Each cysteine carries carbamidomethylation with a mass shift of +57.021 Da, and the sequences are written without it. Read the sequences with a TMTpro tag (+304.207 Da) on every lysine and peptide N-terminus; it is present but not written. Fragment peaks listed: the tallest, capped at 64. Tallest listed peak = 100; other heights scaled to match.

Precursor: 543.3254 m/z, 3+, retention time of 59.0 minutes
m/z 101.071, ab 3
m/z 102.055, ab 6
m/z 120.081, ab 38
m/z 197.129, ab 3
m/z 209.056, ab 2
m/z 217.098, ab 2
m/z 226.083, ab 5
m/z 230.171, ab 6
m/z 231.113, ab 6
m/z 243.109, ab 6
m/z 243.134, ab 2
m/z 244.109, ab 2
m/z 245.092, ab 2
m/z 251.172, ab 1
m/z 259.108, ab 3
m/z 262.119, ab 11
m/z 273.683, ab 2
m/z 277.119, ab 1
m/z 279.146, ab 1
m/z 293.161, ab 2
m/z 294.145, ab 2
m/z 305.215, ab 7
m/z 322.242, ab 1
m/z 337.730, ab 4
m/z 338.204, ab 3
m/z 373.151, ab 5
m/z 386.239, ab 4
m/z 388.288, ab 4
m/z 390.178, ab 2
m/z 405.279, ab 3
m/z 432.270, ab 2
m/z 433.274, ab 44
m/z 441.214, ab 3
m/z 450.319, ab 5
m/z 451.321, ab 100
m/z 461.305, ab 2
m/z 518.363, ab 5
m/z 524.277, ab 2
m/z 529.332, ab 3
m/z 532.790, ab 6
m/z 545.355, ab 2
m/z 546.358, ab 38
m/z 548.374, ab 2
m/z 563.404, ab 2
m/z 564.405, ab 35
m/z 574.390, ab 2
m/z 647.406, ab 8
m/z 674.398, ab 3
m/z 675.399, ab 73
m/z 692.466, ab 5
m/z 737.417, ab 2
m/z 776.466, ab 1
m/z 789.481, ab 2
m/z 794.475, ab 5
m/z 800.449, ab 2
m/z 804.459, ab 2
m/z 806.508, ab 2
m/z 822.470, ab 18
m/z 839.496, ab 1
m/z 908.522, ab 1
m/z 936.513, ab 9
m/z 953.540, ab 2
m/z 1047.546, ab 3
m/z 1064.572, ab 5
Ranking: {"QLEFNQIK": "very high, 99%"}
Modifications: only the fixed ones
Formula: C62[13C]14H124N14[15N]4O20
Calculated monoisotopic mass: 1626.9590 Da
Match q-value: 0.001
Observed mass: 1626.954 Da
Specificity: one end was not made by the enzyme
Residues whose order the peaks leave open: none
Ions assigned: 451.321 is y1+; 564.405 is y2+; 692.466 is y3+; 806.508 is y4+; 433.274 is b1+; 546.358 is b2+; 675.399 is b3+; 822.470 is b4+; 936.513 is b5+; 1064.572 is b6+; 789.481 is y4-NH3+; 529.332 is b2-NH3+; 804.459 is b4-H2O+; 1047.546 is b6-NH3+; 405.279 is a1+; 518.363 is a2+; 647.406 is a3+; 794.475 is a4+; 908.522 is a5+; 243.109 is int(NQ); 243.134 is int(LE); 259.108 is int(EF-H2O); 262.119 is int(FN); 277.119 is int(EF); 390.178 is int(FNQ); 101.071 is imm Q; 102.055 is imm E; 120.081 is imm F; 305.215 is intact tag

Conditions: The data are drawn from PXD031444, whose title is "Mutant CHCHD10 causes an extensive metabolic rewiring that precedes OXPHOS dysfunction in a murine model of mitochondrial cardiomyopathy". The sample was prepared from Mus musculus. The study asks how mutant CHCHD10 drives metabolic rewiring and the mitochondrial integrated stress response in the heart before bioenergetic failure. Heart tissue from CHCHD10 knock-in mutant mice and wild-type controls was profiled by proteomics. Experimental condition: material: heart. Proteolysis: trypsin. The fragmentation method was HCD, and the measurements were made on Orbitrap Fusion Lumos.